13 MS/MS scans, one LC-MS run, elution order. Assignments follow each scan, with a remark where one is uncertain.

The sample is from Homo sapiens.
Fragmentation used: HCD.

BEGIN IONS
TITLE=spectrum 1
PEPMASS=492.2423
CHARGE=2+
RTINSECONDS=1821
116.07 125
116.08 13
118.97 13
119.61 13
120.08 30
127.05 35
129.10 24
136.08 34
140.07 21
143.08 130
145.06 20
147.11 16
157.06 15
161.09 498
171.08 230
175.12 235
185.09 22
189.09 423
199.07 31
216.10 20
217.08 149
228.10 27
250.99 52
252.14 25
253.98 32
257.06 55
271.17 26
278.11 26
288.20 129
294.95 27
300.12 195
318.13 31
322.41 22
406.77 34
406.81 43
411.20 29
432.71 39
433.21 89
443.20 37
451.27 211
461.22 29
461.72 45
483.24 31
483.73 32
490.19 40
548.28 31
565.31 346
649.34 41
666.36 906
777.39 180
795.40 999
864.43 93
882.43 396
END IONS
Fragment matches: y1 175.12, y2 288.20, y3 451.27, y4 565.31, y5 666.36, y6 795.40, y7 882.43, b2 189.09, b3 318.13, y2-NH3 271.17, y4-NH3 548.28, y6-H2O 777.39, y7-H2O 864.43, y7-H2O 2+ 432.71, b2-H2O 171.08, b3-H2O 300.12, a2 161.09, p-H2O 2+ 483.24, p-NH3 2+ 483.73, int. SE-H2O 199.07, int. TN 216.10, int. SE 217.08, int. NY 278.11, immonium Y 136.08
Peptide: TSETNYIR
Conf.: 99%
Close rivals: none

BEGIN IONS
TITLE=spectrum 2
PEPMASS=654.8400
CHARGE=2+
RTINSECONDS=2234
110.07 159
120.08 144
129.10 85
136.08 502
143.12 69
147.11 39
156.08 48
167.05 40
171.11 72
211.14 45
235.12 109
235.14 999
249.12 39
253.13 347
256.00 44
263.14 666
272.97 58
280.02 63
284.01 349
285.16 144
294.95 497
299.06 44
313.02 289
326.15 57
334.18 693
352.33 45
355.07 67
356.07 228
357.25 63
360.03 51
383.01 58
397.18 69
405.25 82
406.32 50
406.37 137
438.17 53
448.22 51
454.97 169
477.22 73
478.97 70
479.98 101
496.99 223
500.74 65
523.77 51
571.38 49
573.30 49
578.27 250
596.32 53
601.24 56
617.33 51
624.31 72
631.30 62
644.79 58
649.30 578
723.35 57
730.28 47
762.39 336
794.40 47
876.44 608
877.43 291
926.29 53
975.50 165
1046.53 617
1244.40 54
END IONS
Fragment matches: y1 156.08, y2 253.13, y4 477.22, y5 578.27, y6 649.30, y7 762.39, y8 876.44, y9 975.50, y10 1046.53, y10 2+ 523.77, y11 2+ 573.30, b2 263.14, b3 334.18, y2-H2O 235.12, y6-H2O 631.30, a2 235.14, int. VA-CO 143.12, int. VA 171.11, int. AVN 285.16, int. TSH 326.15, int. ATSH 397.18, immonium H 110.07, immonium Y 136.08
Peptide: YVAVNLATSHPH
Conf.: 99%
Close rivals: none

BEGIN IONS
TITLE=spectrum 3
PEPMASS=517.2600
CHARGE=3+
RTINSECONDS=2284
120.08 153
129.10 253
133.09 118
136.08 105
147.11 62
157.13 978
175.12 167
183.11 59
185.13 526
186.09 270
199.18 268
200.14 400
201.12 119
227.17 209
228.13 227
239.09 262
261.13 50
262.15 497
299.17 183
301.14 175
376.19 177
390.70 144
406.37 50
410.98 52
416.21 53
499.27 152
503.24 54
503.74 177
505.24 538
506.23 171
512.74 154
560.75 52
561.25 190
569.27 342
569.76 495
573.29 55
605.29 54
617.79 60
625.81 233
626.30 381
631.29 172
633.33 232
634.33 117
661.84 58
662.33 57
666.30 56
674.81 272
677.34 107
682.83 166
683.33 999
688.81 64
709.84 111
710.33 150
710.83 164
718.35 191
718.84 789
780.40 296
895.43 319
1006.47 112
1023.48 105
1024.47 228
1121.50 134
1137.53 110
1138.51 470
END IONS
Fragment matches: y1 175.12, y2 262.15, y3 376.19, y4 505.24, y5 633.33, y6 780.40, y6 2+ 390.70, y7 895.43, y8 1024.47, y8 2+ 512.74, y9 1138.51, y9 2+ 569.76, y10 2+ 626.30, y11 2+ 683.33, y12 2+ 718.84, b2 185.13, b3 299.17, y8-H2O 1006.47, y8-H2O 2+ 503.74, y9-NH3 1121.50, y9-H2O 2+ 560.75, y9-NH3 2+ 561.25, y10-NH3 2+ 617.79, y11-NH3 2+ 674.81, y12-H2O 2+ 709.84, y12-NH3 2+ 710.33, a2 157.13, int. AN 186.09, int. NL-CO 200.14, int. NL 228.13, immonium F 120.08, y12-NH3 2+ M+1 710.83
Peptide: LANLNQ(deam)DFKENSR
Conf.: 80%
Close rivals: LANLN(deam)QDFKENSR, 20%

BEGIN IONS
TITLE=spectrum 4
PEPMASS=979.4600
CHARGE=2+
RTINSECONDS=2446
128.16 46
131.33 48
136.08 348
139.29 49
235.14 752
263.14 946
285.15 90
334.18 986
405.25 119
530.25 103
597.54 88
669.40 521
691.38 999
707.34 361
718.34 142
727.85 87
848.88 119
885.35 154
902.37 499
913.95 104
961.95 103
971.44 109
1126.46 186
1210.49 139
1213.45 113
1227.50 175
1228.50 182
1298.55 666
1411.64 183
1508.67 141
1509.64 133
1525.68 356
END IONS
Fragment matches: y8 902.37, y10 1126.46, y11 1227.50, y12 1298.55, y13 1411.64, y14 1525.68, b2 263.14, b3 334.18, y8-NH3 885.35, y11-NH3 1210.49, y14-NH3 1508.67, a2 235.14, int. AVN 285.15, immonium Y 136.08, y11 M+1 1228.50
Peptide: YVAVNLATSHPHYDEAGN
Conf.: 90%
Close rivals: none

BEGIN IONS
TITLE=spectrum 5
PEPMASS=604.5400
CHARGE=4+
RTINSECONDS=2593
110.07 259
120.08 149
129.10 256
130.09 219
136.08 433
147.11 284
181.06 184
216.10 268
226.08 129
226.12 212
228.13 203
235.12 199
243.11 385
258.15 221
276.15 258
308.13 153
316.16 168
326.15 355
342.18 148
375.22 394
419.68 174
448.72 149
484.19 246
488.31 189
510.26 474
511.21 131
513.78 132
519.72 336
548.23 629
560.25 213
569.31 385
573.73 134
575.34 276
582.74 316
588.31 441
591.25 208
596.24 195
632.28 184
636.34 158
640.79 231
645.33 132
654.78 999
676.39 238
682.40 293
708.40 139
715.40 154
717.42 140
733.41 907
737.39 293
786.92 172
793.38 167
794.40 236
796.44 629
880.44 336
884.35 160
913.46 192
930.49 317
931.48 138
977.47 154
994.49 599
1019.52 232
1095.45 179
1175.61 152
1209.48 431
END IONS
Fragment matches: y1 147.11, y2 276.15, y3 375.22, y4 488.31, y5 575.34, y6 676.39, y7 733.41, y8 880.44, y9 994.49, b3 326.15, b5 560.25, b7 2+ 419.68, b8 2+ 484.19, b9 2+ 519.72, b10 1095.45, b10 2+ 548.23, b11 1209.48, b12 2+ 654.78, y1-H2O 129.10, y1-NH3 130.09, y2-H2O 258.15, y7-H2O 715.40, y9-CH4SO 930.49, y9-NH3 977.47, b3-H2O 308.13, b11-H2O 2+ 596.24, int. LN 228.13, int. HP 235.12, int. AGN 243.11, int. AGNV 342.18, immonium H 110.07, immonium Y 136.08
Peptide: TSHPHYDEAGNVLNM(ox)GTSIVEK
Conf.: 90%
Close rivals: none

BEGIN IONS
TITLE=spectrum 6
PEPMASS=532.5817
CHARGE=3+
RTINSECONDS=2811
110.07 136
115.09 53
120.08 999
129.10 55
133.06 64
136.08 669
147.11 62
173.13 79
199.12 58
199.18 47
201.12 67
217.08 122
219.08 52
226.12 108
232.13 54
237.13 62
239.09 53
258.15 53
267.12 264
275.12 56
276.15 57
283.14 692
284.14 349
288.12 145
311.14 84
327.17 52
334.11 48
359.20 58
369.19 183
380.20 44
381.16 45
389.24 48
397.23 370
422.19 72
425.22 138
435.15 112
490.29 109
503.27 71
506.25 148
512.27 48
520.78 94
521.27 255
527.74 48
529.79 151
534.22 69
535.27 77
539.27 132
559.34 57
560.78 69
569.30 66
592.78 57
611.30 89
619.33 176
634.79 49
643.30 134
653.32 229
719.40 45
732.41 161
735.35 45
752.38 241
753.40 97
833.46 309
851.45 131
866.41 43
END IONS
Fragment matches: y1 133.06, y2 232.13, y3 369.19, y4 506.25, y5 653.32, y6 752.38, y7 851.45, y9 2+ 535.27, y10 2+ 592.78, y11 2+ 643.30, b2 311.14, y6-NH3 735.35, y9-CH4SO 2+ 503.27, y10-CH4SO 2+ 560.78, y11-CH4SO 2+ 611.30, y11-NH3 2+ 634.79, a2 283.14, int. TD 217.08, int. AM(ox) 219.08, int. HV 237.13, int. HH 275.12, int. TDA 288.12, int. DAM(ox) 334.11, int. FHH 422.19, int. TDAM(ox) 435.15, immonium H 110.07, immonium F 120.08, immonium Y 136.08
Peptide: FYTDAM(ox)VVFHHVN
Conf.: 99%
Close rivals: none

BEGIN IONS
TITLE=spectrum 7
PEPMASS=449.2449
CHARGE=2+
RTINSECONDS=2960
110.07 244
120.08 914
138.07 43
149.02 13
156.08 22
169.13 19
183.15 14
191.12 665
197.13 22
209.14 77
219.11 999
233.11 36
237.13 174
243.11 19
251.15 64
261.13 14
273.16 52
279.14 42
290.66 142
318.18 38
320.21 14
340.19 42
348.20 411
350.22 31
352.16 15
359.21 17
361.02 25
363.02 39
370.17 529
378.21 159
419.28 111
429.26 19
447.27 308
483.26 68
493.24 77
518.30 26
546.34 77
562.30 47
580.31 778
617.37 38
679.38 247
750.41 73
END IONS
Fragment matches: y2 233.11, y3 370.17, y4 483.26, y5 580.31, y5 2+ 290.66, y6 679.38, y6 2+ 340.19, y7 750.41, b2 219.11, b3 318.18, y3-H2O 352.16, y5-H2O 562.30, a2 191.12, int. VP-CO 169.13, int. VP 197.13, int. HV-CO 209.14, int. HV 237.13, int. LH 251.15, int. PLH 348.20, int. LHV 350.22, int. VPLH 447.27, immonium H 110.07, immonium F 120.08
Peptide: FAVPLHVD
Conf.: 99%
Close rivals: none

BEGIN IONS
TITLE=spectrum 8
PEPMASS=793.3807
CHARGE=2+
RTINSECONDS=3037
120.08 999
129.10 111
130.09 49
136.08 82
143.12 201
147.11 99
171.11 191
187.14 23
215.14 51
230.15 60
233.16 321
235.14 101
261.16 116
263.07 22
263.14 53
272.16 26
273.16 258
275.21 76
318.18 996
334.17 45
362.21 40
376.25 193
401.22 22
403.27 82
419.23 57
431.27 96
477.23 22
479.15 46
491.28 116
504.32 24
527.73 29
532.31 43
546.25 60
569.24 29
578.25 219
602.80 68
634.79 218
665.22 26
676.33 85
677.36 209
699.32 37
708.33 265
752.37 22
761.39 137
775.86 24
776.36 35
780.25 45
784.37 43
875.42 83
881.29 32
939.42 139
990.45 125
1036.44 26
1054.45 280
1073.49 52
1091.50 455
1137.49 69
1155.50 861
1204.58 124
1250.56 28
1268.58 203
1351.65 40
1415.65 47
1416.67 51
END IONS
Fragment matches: y1 147.11, y2 275.21, y3 376.25, y4 491.28, y5 677.36, y7 939.42, y8 1054.45, y8 2+ 527.73, y9 1155.50, y9 2+ 578.25, y10 1268.58, y10 2+ 634.79, y11 1415.65, y11 2+ 708.33, b2 171.11, b3 318.18, b4 431.27, b5 532.31, y1-H2O 129.10, y1-NH3 130.09, y7-CH4SO 875.42, y8-CH4SO 990.45, y8-H2O 1036.44, y9-CH4SO 1091.50, y9-H2O 1137.49, y9-CH4SO 2+ 546.25, y9-H2O 2+ 569.24, y10-CH4SO 1204.58, y10-H2O 1250.56, y10-CH4SO 2+ 602.80, y11-CH4SO 1351.65, y11-CH4SO 2+ 676.33, y11-H2O 2+ 699.32, b7-H2O 776.36, a2 143.12, a4 403.27, a5 504.32, p-CH4SO 2+ 761.39, p-H2O 2+ 784.37, int. IT-CO 187.14, int. IT 215.14, int. TK 230.15, int. LF-CO 233.16, int. LF 261.16, int. DM(ox) 263.07, int. FIT 362.21, int. FITD 477.23, int. TDM(ox)D 479.15, immonium F 120.08
Peptide: GLFITDM(ox)DWDTKK
Conf.: 99%
Close rivals: none

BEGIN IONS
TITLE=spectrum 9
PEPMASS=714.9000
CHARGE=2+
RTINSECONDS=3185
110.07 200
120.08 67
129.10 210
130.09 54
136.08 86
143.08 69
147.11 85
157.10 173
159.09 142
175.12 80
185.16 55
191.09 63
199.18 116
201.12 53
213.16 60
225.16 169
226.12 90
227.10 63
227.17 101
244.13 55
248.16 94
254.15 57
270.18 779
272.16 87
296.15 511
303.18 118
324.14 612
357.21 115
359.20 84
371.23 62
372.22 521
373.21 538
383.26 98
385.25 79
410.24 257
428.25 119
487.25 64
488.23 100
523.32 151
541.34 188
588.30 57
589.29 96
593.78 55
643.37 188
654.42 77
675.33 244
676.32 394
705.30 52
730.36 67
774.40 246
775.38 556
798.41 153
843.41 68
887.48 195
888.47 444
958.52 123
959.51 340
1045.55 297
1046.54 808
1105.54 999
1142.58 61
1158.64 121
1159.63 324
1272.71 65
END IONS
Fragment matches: y1 147.11, y3 373.21, y4 488.23, y5 589.29, y6 676.32, y7 775.38, y8 888.47, y9 959.51, y10 1046.54, y11 1159.63, y12 1272.71, b2 157.10, b3 270.18, b4 383.26, b6 541.34, b7 654.42, y1-NH3 130.09, y11-NH3 1142.58, b6-H2O 523.32, a2 129.10, int. VI-CO 185.16, int. IL-CO 199.18, int. LS 201.12, int. VI 213.16, int. PQ(deam) 227.10, int. IL 227.17, int. LSA-H2O 254.15, int. LSA 272.16, int. SAIV 371.23, int. ILSA 385.25
Peptide: GVILSAIVSTDPQ(deam)K
Conf.: 99%
Close rivals: none

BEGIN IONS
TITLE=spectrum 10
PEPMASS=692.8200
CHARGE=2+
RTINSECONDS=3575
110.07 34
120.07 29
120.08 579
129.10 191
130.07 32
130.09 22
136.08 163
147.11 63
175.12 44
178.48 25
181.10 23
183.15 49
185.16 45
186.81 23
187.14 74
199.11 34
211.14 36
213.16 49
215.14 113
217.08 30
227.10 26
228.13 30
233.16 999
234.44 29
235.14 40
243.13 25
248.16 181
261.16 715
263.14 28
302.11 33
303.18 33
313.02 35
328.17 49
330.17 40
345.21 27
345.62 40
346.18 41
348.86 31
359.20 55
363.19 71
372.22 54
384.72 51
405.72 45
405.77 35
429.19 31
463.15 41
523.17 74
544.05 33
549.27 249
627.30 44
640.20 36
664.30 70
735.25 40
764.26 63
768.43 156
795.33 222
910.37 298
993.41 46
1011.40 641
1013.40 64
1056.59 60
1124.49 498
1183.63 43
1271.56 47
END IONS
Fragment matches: y1 147.11, y2 248.16, y3 363.19, y4 549.27, y5 664.30, y6 795.33, y7 910.37, y8 1011.40, y9 1124.49, y10 1271.56, b2 261.16, y1-H2O 129.10, y1-NH3 130.09, y8-H2O 993.41, a2 233.16, int. IT-CO 187.14, int. IT 215.14, int. TD 217.08, int. DW 302.11, int. ITD 330.17, int. TDMD 463.15, immonium F 120.08
Peptide: LFITDMDWDTK
Conf.: 90%
Close rivals: none

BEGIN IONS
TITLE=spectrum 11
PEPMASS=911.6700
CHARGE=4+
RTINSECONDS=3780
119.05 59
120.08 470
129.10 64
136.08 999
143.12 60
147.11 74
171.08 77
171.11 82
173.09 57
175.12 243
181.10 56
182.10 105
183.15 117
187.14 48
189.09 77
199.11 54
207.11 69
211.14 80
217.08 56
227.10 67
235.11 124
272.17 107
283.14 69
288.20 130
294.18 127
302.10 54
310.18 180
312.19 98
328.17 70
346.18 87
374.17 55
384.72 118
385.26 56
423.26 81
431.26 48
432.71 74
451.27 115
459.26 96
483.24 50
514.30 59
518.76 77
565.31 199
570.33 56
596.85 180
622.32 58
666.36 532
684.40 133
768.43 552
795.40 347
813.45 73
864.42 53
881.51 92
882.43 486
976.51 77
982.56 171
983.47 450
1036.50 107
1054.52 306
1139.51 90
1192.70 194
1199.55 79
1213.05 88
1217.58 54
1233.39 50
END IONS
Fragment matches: y1 175.12, y2 288.20, y3 451.27, y4 565.31, y5 666.36, y6 795.40, y7 882.43, y8 983.47, y9 1054.52, y10 1217.58, y20 2+ 1213.05, y7-H2O 864.42, y7-H2O 2+ 432.71, y8-H2O 2+ 483.24, y9-H2O 1036.50, y9-H2O 2+ 518.76, int. TS-H2O 171.08, int. AT 173.09, int. IP-CO 183.15, int. TS 189.09, int. YA-CO 207.11, int. IP 211.14, int. TD 217.08, int. YA 235.11, int. GED 302.10, immonium F 120.08, immonium Y 136.08
Peptide: (ac)-TIPDFTDNC(cam)LINIMKC(cam)GEDFYATSETNYIR
Conf.: 90%
Close rivals: none

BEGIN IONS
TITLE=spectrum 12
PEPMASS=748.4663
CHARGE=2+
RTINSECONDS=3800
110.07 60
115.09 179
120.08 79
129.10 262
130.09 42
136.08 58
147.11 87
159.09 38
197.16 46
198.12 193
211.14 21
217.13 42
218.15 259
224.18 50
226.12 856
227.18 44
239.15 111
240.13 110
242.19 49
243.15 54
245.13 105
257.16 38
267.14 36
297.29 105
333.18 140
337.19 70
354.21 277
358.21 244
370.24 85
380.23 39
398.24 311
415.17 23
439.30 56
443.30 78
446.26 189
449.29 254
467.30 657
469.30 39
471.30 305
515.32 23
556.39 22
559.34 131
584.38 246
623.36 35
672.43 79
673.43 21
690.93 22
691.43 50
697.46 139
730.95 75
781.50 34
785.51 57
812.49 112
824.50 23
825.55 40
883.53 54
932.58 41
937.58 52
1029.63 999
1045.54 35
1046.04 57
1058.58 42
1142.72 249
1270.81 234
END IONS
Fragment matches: y1 147.11, y2 218.15, y3 333.18, y4 446.26, y5 559.34, y6 672.43, y7 785.51, y8 932.58, y9 1029.63, y9 2+ 515.32, y10 1142.72, y11 1270.81, b2 226.12, b3 354.21, b4 467.30, b7 824.50, b8 937.58, b8 2+ 469.30, y1-H2O 129.10, y1-NH3 130.09, y12-H2O 2+ 690.93, y12-NH3 2+ 691.43, b3-NH3 337.19, b4-H2O 449.29, a2 198.12, a4 439.30, int. LP 211.14, int. PF-CO 217.13, int. LL 227.18, int. KL 242.19, int. PF 245.13, int. QK 257.16, int. LPF 358.21, int. QKL 370.24, int. LPFL 471.30, int. PFLLI 584.38, int. PFLLIL 697.46, immonium F 120.08
Peptide: PQKLPFLLILDAK
Conf.: 99%
Close rivals: none

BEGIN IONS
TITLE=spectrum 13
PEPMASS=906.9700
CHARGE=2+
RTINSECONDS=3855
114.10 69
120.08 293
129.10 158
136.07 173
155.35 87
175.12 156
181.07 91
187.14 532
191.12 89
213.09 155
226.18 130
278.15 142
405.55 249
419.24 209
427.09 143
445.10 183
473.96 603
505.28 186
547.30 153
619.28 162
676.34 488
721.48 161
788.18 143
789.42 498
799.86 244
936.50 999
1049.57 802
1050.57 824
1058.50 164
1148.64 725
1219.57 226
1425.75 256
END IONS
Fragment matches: y1 175.12, y3 419.24, y4 547.30, y5 676.34, y6 789.42, y7 936.50, y8 1049.57, y9 1148.64, y11 1425.75, a2 129.10, immonium F 120.08, immonium Y 136.07, y8 M+1 1050.57
Peptide: GVTENYVIFLEQPFR as its M+1 isotope
Conf.: 90%
Close rivals: none